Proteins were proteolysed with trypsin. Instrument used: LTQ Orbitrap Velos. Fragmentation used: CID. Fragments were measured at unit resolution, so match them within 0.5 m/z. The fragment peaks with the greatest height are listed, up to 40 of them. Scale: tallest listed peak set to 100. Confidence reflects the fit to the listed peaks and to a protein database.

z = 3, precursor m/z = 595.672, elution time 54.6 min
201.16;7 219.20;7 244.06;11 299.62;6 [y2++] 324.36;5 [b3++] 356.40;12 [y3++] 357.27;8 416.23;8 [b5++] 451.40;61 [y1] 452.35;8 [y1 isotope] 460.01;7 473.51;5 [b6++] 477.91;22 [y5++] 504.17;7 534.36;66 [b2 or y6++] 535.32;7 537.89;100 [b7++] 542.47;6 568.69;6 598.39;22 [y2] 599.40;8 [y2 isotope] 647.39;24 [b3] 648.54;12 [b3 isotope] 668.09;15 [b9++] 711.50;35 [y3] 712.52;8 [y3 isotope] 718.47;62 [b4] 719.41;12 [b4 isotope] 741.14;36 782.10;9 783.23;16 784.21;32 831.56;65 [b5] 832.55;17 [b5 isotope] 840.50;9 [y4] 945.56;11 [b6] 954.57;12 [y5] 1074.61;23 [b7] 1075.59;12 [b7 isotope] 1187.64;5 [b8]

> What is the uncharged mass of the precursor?
With 1.00728 as the proton mass, (m/z − 1.00728) × 3 = 1783.994 Da.

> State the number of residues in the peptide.
10 residues in total.

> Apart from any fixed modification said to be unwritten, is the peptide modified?
Yes, the peptide has an iTRAQ 8-plex tag on the N-terminus, oxidation on M9 and an iTRAQ 8-plex tag on K10.

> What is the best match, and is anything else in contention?
1. [iTRAQ8plex]-NDIAINELM[Oxidation]K[iTRAQ8plex] (0.99)

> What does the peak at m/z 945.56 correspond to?
The ion b6 accounts for m/z 945.56: the first 6 residues (NDIAIN), charge 1+.

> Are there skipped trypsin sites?
None present.